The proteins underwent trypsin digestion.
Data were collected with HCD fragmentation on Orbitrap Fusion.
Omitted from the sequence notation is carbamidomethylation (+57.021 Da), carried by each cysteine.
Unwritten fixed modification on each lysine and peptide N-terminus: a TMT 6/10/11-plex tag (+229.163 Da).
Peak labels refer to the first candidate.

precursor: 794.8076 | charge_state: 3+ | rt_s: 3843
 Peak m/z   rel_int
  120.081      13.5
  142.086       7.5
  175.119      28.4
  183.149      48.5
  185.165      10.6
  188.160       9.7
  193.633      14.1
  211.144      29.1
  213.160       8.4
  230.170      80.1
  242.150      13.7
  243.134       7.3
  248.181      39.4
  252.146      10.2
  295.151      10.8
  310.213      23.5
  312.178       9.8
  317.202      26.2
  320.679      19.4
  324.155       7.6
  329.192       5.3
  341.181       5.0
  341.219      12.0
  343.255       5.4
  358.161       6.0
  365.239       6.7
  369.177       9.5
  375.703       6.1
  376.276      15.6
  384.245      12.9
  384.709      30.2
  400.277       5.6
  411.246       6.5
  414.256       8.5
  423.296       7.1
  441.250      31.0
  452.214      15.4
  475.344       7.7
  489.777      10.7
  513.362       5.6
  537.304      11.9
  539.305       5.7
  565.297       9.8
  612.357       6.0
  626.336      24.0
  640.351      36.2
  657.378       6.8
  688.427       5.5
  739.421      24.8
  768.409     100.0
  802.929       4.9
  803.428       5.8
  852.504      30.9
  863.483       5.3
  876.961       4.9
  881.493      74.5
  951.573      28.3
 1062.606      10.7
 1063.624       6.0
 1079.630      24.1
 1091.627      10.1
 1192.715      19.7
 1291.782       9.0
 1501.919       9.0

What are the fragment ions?
175.119 -> y1, 183.149 -> LP-CO internal, 185.165 -> IV-CO internal, 211.144 -> LP internal, 213.160 -> IV internal, 230.170 -> whole tag, 242.150 -> QL internal, 295.151 -> y2-NH3, 310.213 -> PIV internal, 312.178 -> y2, 317.202 -> b1, 324.155 -> PPE internal, 341.219 -> VLQ internal, 411.246 -> y3, 414.256 -> b2, 423.296 -> LPIV internal, 452.214 -> PPEQ internal, 539.305 -> y4, 565.297 -> PPEQL internal, 612.357 -> a4, 626.336 -> y5, 640.351 -> b4, 739.421 -> y6, 768.409 -> b5, 852.504 -> y7, 863.483 -> b6-H2O, 881.493 -> b6, 951.573 -> y8, 1062.606 -> y9-NH3, 1079.630 -> y9, 1091.627 -> b8, 1192.715 -> y10, 1291.782 -> y11, 1501.919 -> y13

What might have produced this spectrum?
SPPEQLPIVLQVLLSQVHR
Estimated confidence: 99%

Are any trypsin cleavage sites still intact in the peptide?
No missed sites.

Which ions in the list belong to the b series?
b1, b2, b4, b5, b6 and b8.

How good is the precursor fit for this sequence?
Compared with the calculated m/z (794.8072), the error amounts to +0.5 ppm.